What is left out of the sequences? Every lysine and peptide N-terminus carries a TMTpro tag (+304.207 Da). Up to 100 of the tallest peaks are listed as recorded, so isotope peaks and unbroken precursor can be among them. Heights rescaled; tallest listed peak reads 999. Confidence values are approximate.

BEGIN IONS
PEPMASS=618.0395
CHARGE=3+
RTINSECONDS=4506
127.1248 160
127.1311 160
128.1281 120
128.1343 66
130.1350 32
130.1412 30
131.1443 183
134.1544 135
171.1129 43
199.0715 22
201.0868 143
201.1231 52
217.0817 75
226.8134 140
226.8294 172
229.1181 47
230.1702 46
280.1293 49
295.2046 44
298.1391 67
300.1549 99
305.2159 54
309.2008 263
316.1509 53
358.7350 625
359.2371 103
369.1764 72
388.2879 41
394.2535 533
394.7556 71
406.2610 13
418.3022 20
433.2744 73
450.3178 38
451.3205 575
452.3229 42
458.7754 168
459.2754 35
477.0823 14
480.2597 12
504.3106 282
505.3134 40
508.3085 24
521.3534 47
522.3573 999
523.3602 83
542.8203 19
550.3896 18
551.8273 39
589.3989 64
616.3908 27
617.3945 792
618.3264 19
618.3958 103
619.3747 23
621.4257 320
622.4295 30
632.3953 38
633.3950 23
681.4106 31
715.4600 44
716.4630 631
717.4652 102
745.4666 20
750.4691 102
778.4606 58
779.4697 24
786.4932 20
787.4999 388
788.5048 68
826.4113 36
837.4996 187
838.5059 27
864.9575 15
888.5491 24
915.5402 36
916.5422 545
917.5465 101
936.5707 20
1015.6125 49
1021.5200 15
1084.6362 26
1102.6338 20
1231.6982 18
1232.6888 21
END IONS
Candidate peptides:
  QAIVAEVSEVAK - secure
Molecular formula: C70[13C]14H144N16[15N]4O25; Calculated mass: 1851.0963 Da; Precursor error: +0.2 ppm; Cleavages seen: 10 of 11; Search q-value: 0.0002; Neutral mass: 1851.097 Da
Fragment ions:
| m/z | ion |
|---|---|
| 127.1248 | reporter ion |
| 127.1311 | reporter ion |
| 128.1281 | reporter ion |
| 128.1343 | reporter ion |
| 130.1350 | reporter ion |
| 130.1412 | reporter ion |
| 131.1443 | reporter ion |
| 134.1544 | reporter ion |
| 171.1129 | VA internal |
| 199.0715 | SE-H2O internal |
| 201.0868 | AE internal |
| 201.1231 | EV-CO internal |
| 217.0817 | SE internal |
| 229.1181 | EV internal |
| 298.1391 | EVS-H2O internal |
| 300.1549 | VAE internal |
| 305.2159 | cleaved tag |
| 316.1509 | EVS internal |
| 433.2744 | b1 |
| 451.3205 | y1 |
| 452.3229 | y1 M+1 |
| 504.3106 | b2 |
| 505.3134 | b2 M+1 |
| 522.3573 | y2 |
| 523.3602 | y2 M+1 |
| 589.3989 | a3 |
| 621.4257 | y3 |
| 622.4295 | y3 M+1 |
| 716.4630 | b4 |
| 717.4652 | b4 M+1 |
| 750.4691 | y4 |
| 787.4999 | b5 |
| 788.5048 | b5 M+1 |
| 837.4996 | y5 |
| 838.5059 | y5 M+1 |
| 888.5491 | a6 |
| 916.5422 | b6 |
| 917.5465 | b6 M+1 |
| 936.5707 | y6 |
| 1015.6125 | b7 |
| 1084.6362 | b8-H2O |
| 1102.6338 | b8 |

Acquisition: Protease for the digest: trypsin. The measurements were made on Orbitrap Fusion Lumos.